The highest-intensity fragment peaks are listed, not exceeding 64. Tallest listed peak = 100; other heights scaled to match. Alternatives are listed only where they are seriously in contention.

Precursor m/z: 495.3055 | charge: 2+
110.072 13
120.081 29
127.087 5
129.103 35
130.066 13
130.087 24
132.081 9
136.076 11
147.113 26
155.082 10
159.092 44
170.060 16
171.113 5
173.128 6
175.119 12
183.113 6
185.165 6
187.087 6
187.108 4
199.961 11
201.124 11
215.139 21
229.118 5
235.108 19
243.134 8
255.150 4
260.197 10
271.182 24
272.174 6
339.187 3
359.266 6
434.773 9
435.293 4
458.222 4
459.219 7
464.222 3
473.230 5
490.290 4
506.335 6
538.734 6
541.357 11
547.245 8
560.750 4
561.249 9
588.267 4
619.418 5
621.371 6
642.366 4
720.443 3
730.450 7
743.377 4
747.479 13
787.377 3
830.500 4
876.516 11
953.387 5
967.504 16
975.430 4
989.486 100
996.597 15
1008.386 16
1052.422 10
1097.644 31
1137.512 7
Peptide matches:
#1 LEQLFVIK	medium, 65%
#2 LEQLFVLK	very low, 30%
Measured neutral mass: 988.596 Da
Identified fragments (best match): 120.08 F immonium, 129.10 y1-H2O, 130.09 y1-NH3, 147.11 y1, 215.14 a2, 243.13 b2, 260.20 y2, 359.27 y3, 506.34 y4, 619.42 y5, 730.45 y6-NH3, 747.48 y6, 876.52 y7

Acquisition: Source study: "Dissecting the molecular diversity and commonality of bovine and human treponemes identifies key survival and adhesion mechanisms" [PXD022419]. Sample details: organism: Treponema phagedenis; material: cell pellet. The digesting enzyme was trypsin. MS/MS acquired on Q Exactive.